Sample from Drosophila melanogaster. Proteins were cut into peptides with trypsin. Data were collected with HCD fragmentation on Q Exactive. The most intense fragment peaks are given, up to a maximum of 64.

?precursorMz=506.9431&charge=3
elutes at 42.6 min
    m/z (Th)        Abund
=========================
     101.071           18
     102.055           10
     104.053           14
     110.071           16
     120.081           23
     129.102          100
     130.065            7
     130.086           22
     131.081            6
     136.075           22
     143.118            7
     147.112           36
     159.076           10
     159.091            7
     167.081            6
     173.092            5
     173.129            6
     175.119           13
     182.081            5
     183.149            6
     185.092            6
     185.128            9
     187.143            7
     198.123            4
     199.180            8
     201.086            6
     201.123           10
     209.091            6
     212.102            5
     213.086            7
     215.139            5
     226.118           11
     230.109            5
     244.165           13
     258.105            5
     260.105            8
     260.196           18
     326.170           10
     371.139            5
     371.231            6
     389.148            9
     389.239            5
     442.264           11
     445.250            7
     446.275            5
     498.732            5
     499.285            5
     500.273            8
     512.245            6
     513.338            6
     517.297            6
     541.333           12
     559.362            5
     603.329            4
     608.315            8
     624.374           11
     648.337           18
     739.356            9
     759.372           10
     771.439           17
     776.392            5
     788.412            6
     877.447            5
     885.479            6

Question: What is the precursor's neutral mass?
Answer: Applying (m/z − 1.00728) × 3 yields 1517.807 Da.

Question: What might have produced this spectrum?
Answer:
1. KLAEVTTQMQEIK (0.99)

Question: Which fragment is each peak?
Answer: 147.112: y1, 260.196: y2, 389.239: y3, 517.297: y4, 648.337: y5, 776.392: y6, 877.447: y7, 442.264: b4, 541.333: b5, 129.102: y1-H2O, 130.086: y1-NH3, 371.231: y3-H2O, 499.285: y4-H2O, 500.273: y4-NH3, 759.372: y6-NH3, 624.374: b6-H2O, 513.338: a5, 371.139: int MQE-H2O, 389.148: int MQE, 101.071: imm Q, 102.055: imm E, 104.053: imm M

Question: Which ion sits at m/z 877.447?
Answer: That peak, m/z 877.447, is y7: the last 7 residues (TQMQEIK), charge 1+.

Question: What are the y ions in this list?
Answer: y1, y2, y3, y4, y5, y6 and y7.

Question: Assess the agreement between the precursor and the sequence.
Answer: m/z (calc) = 506.9447; error = -3.2 ppm.